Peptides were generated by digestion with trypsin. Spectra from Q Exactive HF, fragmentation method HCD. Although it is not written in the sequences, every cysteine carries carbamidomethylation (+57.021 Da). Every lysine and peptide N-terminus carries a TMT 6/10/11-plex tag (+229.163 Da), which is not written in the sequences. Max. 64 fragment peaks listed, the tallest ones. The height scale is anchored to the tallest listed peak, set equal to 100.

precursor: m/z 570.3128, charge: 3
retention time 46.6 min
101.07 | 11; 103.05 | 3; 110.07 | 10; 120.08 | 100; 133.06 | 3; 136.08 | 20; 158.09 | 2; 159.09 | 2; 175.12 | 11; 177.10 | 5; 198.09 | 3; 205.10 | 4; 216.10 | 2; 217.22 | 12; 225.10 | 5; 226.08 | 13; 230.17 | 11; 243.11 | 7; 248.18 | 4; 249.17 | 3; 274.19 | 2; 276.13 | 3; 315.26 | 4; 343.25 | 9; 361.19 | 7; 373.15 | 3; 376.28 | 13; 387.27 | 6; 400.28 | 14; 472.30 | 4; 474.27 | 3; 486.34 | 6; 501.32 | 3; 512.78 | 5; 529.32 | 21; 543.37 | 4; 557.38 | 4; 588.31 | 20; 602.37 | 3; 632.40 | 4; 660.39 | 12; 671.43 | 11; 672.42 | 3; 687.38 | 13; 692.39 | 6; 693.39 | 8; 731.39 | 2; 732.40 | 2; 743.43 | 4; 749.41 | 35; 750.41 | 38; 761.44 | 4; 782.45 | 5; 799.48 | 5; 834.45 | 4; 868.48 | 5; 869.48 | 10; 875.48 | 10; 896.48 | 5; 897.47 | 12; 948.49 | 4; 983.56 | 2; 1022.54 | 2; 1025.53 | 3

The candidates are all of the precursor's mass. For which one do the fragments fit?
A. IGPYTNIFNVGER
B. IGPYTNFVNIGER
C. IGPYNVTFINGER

IGPYTNFVNIGER, choice B.

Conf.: very high
Assigned peaks:
imm(F): 120.08
imm(Y): 136.08
y_1-NH3: 158.09
y_1: 175.12
int. TN-H2O: 198.09
int. TN: 216.10
intact tag: 230.17
a_1: 315.26
b_1: 343.25
y_3: 361.19
b_2: 400.28
y_4: 474.27
y_5: 588.31
a_4: 632.40
b_4: 660.39
y_6: 687.38
b_5-H2O: 743.43
b_5: 761.44
y_7: 834.45
b_6: 875.48
y_8: 948.49
b_7: 1022.54